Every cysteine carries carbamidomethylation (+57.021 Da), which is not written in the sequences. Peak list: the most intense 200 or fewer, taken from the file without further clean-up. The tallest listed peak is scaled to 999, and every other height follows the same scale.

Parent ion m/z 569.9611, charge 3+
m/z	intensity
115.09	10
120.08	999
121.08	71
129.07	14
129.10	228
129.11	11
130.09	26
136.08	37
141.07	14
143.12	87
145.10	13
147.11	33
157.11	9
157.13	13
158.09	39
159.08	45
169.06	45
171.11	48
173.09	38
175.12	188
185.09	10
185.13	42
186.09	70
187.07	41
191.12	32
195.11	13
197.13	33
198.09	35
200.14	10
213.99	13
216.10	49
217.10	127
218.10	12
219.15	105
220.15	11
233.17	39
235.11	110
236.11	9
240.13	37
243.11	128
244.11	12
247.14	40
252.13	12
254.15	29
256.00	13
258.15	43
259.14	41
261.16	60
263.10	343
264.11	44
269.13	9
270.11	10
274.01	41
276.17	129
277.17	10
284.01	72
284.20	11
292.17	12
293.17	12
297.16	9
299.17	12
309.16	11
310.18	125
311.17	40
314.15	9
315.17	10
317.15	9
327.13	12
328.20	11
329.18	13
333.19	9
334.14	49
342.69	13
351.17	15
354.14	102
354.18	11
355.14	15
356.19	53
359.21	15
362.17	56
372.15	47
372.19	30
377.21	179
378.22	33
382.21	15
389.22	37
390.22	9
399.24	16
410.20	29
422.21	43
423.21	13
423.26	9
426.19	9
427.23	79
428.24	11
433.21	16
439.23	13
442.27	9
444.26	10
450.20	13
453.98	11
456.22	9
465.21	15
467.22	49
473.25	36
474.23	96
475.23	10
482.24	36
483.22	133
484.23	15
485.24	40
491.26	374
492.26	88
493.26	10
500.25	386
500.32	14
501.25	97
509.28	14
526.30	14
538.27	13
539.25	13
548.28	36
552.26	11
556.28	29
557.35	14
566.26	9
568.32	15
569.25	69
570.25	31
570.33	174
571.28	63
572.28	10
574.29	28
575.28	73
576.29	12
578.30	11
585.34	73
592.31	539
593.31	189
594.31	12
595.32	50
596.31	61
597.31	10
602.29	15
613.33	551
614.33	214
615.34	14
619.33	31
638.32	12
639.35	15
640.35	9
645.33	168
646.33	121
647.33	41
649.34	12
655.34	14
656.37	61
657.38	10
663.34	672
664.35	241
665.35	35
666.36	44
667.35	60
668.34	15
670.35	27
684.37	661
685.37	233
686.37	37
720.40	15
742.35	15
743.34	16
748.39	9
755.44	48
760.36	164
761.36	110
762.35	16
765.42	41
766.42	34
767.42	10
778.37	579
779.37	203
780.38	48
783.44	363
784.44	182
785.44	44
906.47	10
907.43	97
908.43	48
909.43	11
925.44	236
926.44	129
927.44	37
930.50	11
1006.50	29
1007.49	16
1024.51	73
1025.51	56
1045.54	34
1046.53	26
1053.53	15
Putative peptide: KEGGQIAVFDATNTTR - 99%
Theoretical neutral mass: 1706.8588 Da | Precursor error: +1.6 ppm | Intensity explained: 80% | Backbone bonds with an ion: 14 of 15
Fragment ions: 175.12 [y_1], 276.17 [y_2], 377.21 [y_3], 491.26 [y_4], 592.31 [y_5], 663.34 [y_6], 778.37 [y_7], 925.44 [y_8], 1024.51 [y_9], 548.28 [y_10^2], 258.15 [b_2], 315.17 [b_3], 372.19 [b_4], 500.25 [b_5], 613.33 [b_6], 684.37 [b_7], 342.69 [b_7^2], 783.44 [b_8], 1045.54 [b_10], 157.11 [y_1-H2O], 158.09 [y_1-NH3], 259.14 [y_2-NH3], 359.21 [y_3-H2O], 473.25 [y_4-H2O], 474.23 [y_4-NH3], 574.29 [y_5-H2O], 575.28 [y_5-NH3], 645.33 [y_6-H2O], 760.36 [y_7-H2O], 907.43 [y_8-H2O], 1006.50 [y_9-H2O], 240.13 [b_2-H2O], 297.16 [b_3-H2O], 354.18 [b_4-H2O], 482.24 [b_5-H2O], 483.22 [b_5-NH3], 595.32 [b_6-H2O], 596.31 [b_6-NH3], 666.36 [b_7-H2O], 667.35 [b_7-NH3], 765.42 [b_8-H2O], 766.42 [b_8-NH3], 585.34 [a_6], 656.37 [a_7], 755.44 [a_8], 143.12 [int(AV-CO)], 145.10 [int(AT-CO)], 157.13 [int(IA-CO)], 159.08 [int(EG-CO)], 169.06 [int(EG-H2O)], 171.11 [int(AV)], 173.09 [int(AT)], 185.13 [int(IA)], 186.09 [int(GQ)], 187.07 [int(EG)], 198.09 [int(TN-H2O)], 216.10 [int(TN)], 219.15 [int(VF-CO)], 235.11 [int(FD-CO)], 243.11 [int(GGQ)], 247.14 [int(VF)], 263.10 [int(FD)], 284.20 [int(IAV)], 299.17 [int(GQI)], 317.15 [int(TNT)], 334.14 [int(FDA)], 356.19 [int(GGQI)], 362.17 [int(VFD)], 372.15 [int(EGGQ)], 433.21 [int(AVFD)], 120.08 [Imm-F], 121.08 [Imm-F 13C], 220.15 [int(VF-CO) 13C], 236.11 [int(FD-CO) 13C], 244.11 [int(GGQ) 13C], 264.11 [int(FD) 13C], 277.17 [y_2 13C], 378.22 [y_3 13C], 475.23 [y_4-NH3 13C], 484.23 [b_5-NH3 13C], 492.26 [y_4 13C], 493.26 [y_4 13C2], 501.25 [b_5 13C], 576.29 [y_5-NH3 13C], 593.31 [y_5 13C], 594.31 [y_5 13C2], 597.31 [b_6-NH3 13C], 614.33 [b_6 13C], 615.34 [b_6 13C2], 657.38 [a_7 13C], 664.35 [y_6 13C], 665.35 [y_6 13C2], 668.34 [b_7-NH3 13C], 685.37 [b_7 13C], 686.37 [b_7 13C2], 767.42 [b_8-NH3 13C], 779.37 [y_7 13C], 780.38 [y_7 13C2], 784.44 [b_8 13C], 785.44 [b_8 13C2], 908.43 [y_8-H2O 13C], 909.43 [y_8-H2O 13C2], 926.44 [y_8 13C], 927.44 [y_8 13C2], 1007.49 [y_9-H2O 13C], 1025.51 [y_9 13C]

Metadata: Source species: Homo sapiens. Fragment ions were generated by HCD.